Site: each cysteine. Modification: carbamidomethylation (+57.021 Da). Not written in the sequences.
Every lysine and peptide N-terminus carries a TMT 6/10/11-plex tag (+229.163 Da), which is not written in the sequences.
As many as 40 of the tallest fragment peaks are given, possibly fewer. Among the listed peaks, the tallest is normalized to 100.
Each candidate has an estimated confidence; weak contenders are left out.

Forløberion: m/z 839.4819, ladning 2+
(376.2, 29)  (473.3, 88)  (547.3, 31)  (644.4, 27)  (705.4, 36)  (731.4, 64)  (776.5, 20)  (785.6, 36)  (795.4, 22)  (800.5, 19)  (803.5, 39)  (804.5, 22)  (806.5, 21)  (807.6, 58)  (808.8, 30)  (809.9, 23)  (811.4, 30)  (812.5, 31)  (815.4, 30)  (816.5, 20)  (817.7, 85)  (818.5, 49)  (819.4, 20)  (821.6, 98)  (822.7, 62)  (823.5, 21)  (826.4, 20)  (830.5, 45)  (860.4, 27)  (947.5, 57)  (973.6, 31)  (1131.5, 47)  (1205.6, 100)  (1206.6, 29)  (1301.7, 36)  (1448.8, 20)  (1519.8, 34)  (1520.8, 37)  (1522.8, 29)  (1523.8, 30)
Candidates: {"FGLGTLESGNPK": "firm"}
Mods: only the fixed ones
Formula: C70[13C]8H126N16[15N]2O22
Monoisotopic mass: 1676.9503 Da
Intensity explained: 43%
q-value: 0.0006
Protein match: Kinase suppressor of Ras 1 (Ksr1, Q61097)
Protein positions: 861-872
Species: Mus musculus
Precursor neutral mass: 1676.949 Da
Order not shown by the fragments: G2-L3, G4-T5, G9-N10
Matched peaks: 376.2 = y1, 473.3 = y2, 547.3 = b3, 644.4 = y4, 705.4 = b5, 731.4 = y5, 800.5 = b6-H2O, 830.5 = p-H2O++, 860.4 = y6, 947.5 = b7, 973.6 = y7, 1131.5 = y9, 1205.6 = b10, 1206.6 = b10 13C, 1301.7 = y11

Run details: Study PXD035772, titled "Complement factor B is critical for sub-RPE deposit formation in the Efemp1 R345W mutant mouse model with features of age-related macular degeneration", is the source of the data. The sample was sourced from Mus musculus. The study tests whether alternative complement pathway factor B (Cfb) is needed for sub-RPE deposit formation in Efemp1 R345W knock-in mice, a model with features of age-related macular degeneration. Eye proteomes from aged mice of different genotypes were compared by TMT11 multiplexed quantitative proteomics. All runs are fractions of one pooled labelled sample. Protease used: trypsin. MS instrument: Orbitrap Fusion Lumos | fragmentation: CID. Fragment masses are of low resolution, good to about 0.5 m/z.